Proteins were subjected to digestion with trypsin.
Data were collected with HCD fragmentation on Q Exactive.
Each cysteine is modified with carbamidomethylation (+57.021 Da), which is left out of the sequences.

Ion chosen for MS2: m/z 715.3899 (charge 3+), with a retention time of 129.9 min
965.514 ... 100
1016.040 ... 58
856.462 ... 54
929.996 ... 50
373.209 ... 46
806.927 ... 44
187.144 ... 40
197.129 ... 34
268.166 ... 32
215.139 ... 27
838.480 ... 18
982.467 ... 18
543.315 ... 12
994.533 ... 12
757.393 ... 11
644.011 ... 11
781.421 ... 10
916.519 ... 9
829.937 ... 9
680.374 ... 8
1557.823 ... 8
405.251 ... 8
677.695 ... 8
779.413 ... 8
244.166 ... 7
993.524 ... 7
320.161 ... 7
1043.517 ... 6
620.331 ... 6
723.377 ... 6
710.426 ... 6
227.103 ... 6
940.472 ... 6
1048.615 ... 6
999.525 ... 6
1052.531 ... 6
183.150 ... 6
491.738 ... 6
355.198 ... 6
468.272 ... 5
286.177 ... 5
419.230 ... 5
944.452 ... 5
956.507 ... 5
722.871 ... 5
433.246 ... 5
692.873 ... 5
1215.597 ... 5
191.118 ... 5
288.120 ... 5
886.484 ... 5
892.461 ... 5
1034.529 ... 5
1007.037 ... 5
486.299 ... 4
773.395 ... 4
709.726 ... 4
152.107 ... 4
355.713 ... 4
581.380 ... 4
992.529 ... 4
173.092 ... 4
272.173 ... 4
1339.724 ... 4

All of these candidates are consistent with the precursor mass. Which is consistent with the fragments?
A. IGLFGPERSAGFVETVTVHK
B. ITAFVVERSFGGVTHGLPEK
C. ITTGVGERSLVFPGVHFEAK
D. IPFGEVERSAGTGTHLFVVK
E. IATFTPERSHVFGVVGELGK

Answer: B

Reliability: confident
Explained peaks:
TA internal	173.092
a2	187.144
b2-H2O	197.129
b2	215.139
PE internal	227.103
b3-H2O	268.166
b3	286.177
TAF internal	320.161
y3-H2O	355.198
y3	373.209
a4	405.251
TAFV internal	419.230
b4	433.246
y5	543.315
y17+++	620.331
y18+++	644.011
y19+++	677.695
y6	680.374
y13++	692.873
y14++	757.393
y7	781.421
y15++	806.927
b16++	829.937
y16++	856.462
b17++	886.484
b8	916.519
y17++	929.996
y18-H2O++	956.507
y18++	965.514
y10	994.533
b19++	999.525
y19-H2O++	1007.037
y19++	1016.040